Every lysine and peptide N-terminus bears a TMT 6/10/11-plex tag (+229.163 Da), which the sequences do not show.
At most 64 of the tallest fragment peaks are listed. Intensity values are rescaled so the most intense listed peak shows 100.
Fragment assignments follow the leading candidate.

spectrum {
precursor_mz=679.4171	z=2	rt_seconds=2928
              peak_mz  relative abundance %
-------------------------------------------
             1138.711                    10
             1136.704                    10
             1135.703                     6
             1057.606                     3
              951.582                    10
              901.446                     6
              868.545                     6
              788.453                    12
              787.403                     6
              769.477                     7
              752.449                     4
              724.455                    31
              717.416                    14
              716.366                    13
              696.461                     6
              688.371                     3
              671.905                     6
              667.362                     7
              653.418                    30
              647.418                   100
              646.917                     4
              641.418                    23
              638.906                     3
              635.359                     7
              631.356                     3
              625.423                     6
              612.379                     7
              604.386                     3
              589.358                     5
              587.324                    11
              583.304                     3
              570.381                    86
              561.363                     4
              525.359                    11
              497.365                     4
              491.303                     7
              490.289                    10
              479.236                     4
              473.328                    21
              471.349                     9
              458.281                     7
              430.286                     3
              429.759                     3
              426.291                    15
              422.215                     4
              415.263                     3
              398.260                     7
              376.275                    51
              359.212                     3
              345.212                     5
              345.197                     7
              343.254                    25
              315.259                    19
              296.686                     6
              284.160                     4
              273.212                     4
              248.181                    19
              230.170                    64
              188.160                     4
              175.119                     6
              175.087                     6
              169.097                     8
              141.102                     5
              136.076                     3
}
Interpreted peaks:
230.17 → whole tag
315.26 → a1
343.25 → b1
376.28 → y1
426.29 → b2-CH4SO
473.33 → y2
490.29 → b2
525.36 → b3-CH4SO
561.36 → a3
570.38 → y3
589.36 → b3
641.42 → y4
647.42 → prec-CH4SO 2+
653.42 → b4-CH4SO
717.42 → b4
724.46 → b5-CH4SO
752.45 → y5-NH3
769.48 → y5
788.45 → b5
868.55 → y6
951.58 → y7-CH4SO
Shortlist:
1) LM[+15.9949]VQAPPK (very strong, 99%)
Modifications: oxidation on M2
Precursor mass error: -0.6 ppm
Matched intensity: 68%
Cleavages seen: 7 of 7
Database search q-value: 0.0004
Source protein: Myomesin and myosin binding protein (MnM, Q9VZT8)
Protein positions: 225-232
Species: Drosophila melanogaster
Stretches of unproven order: none

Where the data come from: Sample organism: Drosophila melanogaster. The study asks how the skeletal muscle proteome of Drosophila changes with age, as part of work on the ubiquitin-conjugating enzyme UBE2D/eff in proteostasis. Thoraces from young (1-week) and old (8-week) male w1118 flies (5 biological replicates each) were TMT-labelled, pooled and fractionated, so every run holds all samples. Conditions of this sample: run type: fraction series; strain: w1118; material: thorax (skeletal muscle), male; mixed conditions: age 1 week and 8 weeks; fraction: 11. Protease used: trypsin. Setup: Orbitrap Fusion, HCD.